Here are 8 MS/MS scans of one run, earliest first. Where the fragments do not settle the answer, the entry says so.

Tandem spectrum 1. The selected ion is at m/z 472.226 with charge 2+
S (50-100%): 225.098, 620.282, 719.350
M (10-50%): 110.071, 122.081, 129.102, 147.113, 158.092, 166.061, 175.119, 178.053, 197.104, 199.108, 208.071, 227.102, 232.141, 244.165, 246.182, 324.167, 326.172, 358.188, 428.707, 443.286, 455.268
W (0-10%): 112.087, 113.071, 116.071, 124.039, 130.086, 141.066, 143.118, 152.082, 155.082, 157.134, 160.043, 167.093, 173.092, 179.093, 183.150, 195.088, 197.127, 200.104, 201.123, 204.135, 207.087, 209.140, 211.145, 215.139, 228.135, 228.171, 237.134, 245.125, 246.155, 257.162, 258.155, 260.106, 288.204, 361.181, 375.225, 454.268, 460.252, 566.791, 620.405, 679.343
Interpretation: SHVC[Carbamidomethyl]VEGR (confidence 0.99)
Peaks accounted for:
Imm-H: 110.071
Imm-R-NH3: 112.087
y1-NH3: 158.092
y1: 175.119
a2: 197.104
b2-H2O: 207.087
HV-CO internal: 209.140
b2: 225.098
y2: 232.141
HV internal: 237.134
VC[Carbamidomethyl] internal: 260.106
b3: 324.167
y3: 361.181
y7(2+): 428.707
y4: 460.252
y5: 620.282
y6: 719.350

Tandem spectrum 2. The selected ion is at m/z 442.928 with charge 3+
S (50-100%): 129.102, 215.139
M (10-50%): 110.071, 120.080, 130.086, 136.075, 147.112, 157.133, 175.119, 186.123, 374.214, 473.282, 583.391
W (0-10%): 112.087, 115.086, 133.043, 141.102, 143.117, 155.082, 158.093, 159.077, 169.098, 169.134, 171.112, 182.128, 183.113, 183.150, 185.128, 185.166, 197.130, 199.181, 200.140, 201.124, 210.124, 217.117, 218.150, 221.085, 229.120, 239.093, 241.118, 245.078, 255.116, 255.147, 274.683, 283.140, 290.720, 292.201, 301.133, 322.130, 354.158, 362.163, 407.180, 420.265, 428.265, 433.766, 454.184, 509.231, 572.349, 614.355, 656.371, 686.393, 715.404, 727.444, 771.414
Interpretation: KGKVPMNVVAQR (confidence 0.90)
Peaks accounted for:
Imm-R-NH3: 112.087
y1-NH3: 158.093
b2-NH3: 169.098
y1: 175.119
b2: 186.123
y3: 374.214
y4: 473.282
y5: 572.349
y6: 686.393

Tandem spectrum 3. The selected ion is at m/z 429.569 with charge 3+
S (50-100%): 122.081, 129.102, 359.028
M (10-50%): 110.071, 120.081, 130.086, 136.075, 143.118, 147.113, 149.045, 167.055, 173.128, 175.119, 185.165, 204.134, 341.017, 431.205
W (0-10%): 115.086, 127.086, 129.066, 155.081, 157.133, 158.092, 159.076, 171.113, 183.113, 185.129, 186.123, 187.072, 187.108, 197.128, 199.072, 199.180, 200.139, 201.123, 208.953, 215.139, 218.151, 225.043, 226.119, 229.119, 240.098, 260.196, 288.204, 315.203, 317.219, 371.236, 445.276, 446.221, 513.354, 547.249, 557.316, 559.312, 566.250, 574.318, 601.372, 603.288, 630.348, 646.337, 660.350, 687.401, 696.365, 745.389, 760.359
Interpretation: KGLDDLAKPSDK (confidence 0.55)
Peaks accounted for:
y1-H2O: 129.102
y1-NH3: 130.086
y1: 147.113
b2: 186.123
y4: 446.221
y5: 574.318
b7-NH3: 696.365

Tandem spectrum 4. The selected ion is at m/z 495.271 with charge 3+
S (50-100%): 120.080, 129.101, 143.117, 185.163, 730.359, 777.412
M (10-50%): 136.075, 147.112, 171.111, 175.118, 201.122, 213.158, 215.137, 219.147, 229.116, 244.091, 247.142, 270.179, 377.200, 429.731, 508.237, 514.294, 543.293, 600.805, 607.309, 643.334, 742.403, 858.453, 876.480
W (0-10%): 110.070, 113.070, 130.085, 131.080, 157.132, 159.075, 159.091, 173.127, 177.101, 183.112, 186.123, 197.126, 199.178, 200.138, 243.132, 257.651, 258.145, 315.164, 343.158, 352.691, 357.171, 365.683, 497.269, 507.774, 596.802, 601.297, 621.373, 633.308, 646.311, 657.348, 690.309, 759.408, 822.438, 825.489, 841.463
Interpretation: GLLDAGVKPC[Carbamidomethyl]GLGAR (confidence 0.95)
Peaks accounted for:
a2: 143.117
b2: 171.111
y1: 175.118
DAG internal: 244.091
DAGV internal: 343.158
y7-NH3(2+): 357.171
y7(2+): 365.683
y8(2+): 429.731
y10(2+): 507.774
y11(2+): 543.293
y12(2+): 600.805
y6: 633.308
y13(2+): 657.348
y7: 730.359
p(2+): 742.403
y8: 858.453

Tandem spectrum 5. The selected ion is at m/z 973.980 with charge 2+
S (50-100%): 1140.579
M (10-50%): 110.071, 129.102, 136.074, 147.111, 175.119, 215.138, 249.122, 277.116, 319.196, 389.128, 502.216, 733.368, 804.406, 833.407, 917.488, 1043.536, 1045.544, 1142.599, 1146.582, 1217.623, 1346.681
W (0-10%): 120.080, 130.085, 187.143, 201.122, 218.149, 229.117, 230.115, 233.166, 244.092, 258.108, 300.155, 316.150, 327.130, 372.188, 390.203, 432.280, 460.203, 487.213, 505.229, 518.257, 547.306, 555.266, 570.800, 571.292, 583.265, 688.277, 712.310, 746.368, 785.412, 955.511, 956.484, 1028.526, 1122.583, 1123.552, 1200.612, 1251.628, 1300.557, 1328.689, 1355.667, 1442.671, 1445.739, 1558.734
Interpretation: EFIDSSQPPLSEVNQEK (confidence 0.90)
Peaks accounted for:
Imm-F: 120.080
y1-H2O: 129.102
y1-NH3: 130.085
y1: 147.111
a2: 249.122
b2: 277.116
IDS internal: 316.150
b3-H2O: 372.188
b3: 390.203
b4-H2O: 487.213
b4: 505.229
y4: 518.257
y10(2+): 570.800
y6: 746.368
y7: 833.407
y9: 1043.536
y10-H2O: 1122.583
y10-NH3: 1123.552
y10: 1140.579
y11-NH3: 1251.628
y12: 1355.667

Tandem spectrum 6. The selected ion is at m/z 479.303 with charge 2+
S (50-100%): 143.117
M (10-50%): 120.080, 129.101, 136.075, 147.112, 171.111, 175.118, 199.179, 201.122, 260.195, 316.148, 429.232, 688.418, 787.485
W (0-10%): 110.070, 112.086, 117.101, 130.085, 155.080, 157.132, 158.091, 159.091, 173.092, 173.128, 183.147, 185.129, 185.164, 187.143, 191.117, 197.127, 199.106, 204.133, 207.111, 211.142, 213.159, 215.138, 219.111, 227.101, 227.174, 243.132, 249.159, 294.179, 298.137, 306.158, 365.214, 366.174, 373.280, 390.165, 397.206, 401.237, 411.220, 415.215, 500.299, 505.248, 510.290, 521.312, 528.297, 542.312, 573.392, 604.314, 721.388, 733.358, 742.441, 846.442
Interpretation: none found

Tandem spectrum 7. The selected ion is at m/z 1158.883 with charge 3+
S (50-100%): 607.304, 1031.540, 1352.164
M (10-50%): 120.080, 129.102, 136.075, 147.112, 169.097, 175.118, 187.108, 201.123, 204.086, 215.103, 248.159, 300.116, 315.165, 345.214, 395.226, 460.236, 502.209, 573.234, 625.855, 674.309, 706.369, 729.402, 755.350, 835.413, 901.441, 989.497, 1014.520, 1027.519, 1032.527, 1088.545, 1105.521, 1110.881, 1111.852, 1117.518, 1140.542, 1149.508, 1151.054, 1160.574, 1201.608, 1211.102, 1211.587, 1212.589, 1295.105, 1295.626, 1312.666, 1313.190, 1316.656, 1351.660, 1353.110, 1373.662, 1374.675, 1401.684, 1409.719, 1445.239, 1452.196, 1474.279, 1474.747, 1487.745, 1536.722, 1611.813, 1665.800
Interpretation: DVTDAATVLNTIC[Carbamidomethyl]GKDEHDSTSLPVEVPDFTK (confidence 0.90)
Peaks accounted for:
Imm-F: 120.080
y1-H2O: 129.102
y1: 147.112
a2: 187.108
b2: 215.103
y2: 248.159
y3: 395.226
b5: 502.209
y5: 607.304
b7: 674.309
y6: 706.369
b8-H2O: 755.350
y7: 835.413
y9-NH3: 1014.520
y9: 1031.540
y23(2+): 1295.105
y24(2+): 1351.660
y24(2+) iso1: 1352.164
b13: 1374.675

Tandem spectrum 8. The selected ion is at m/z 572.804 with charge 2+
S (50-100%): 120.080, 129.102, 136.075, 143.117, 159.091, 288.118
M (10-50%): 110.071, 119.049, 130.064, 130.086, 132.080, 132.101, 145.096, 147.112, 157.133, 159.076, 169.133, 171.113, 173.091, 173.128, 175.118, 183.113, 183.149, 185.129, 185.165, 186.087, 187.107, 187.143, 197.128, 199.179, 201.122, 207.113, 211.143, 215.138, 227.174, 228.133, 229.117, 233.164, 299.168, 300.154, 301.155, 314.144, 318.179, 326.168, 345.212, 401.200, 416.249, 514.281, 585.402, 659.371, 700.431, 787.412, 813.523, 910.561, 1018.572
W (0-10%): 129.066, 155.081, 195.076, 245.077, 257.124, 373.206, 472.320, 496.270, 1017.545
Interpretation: none found

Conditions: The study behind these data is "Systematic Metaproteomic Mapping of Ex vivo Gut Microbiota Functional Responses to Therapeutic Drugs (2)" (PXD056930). The study tests how 312 therapeutic compounds affect the metaproteomes of six ex vivo cultured human gut microbiota, looking at functional redundancy and antimicrobial resistance proteins. This deposit holds two label-free runs from the drug-screen plates. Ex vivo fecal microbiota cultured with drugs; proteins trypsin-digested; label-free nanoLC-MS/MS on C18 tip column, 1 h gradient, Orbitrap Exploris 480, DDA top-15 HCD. Recorded for this sample: organism: human gut metagenome; material: feces (ex vivo cultured gut microbiota). Peptides were generated by digestion with trypsin. MS2 spectra: HCD, acquired on Orbitrap Exploris 480.